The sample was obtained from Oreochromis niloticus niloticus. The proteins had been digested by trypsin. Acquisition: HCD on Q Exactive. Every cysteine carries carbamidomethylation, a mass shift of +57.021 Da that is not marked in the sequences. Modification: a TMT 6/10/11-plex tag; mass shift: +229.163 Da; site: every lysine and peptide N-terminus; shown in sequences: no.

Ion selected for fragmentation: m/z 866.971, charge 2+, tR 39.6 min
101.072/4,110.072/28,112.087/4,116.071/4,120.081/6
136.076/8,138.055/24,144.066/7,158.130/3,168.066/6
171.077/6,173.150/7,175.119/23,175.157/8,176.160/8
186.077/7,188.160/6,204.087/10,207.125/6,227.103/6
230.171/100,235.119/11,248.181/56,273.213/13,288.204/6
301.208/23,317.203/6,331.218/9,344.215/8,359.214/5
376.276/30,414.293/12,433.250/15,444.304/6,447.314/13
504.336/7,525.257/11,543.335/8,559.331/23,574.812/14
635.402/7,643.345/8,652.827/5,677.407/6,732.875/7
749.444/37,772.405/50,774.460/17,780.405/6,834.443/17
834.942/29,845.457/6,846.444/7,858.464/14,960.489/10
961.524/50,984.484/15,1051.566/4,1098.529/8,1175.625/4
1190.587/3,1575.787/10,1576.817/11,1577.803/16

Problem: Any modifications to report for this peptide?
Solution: The answer is no.

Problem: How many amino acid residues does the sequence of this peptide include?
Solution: Length: 13 residues.

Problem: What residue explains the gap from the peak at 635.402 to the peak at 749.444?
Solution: Between the peaks lies a gap of 114.042, matching asparagine (N), for which the residue mass is 114.043.

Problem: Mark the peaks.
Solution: 175.119 [y1] | 288.204 [y2] | 635.402 [y5] | 749.444 [y6] | 961.524 [y8] | 1190.587 [y10] | 301.208 [b1] | 414.293 [b2] | 543.335 [b3] | 772.405 [b5] | 984.484 [b7] | 1098.529 [b8] | 273.213 [a1] | 110.072 [immonium H] | 112.087 [immonium R-17] | 230.171 [whole tag]

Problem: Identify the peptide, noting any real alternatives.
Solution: ALENDPDNPHILR
Confidence: probable, 90%
Competing matches: none

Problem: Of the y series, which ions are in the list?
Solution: y1, y2, y5, y6, y8 and y10.

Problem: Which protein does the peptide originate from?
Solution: Uncharacterized protein (I3KMR0), residues 243 to 255.

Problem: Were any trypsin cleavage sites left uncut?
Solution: No.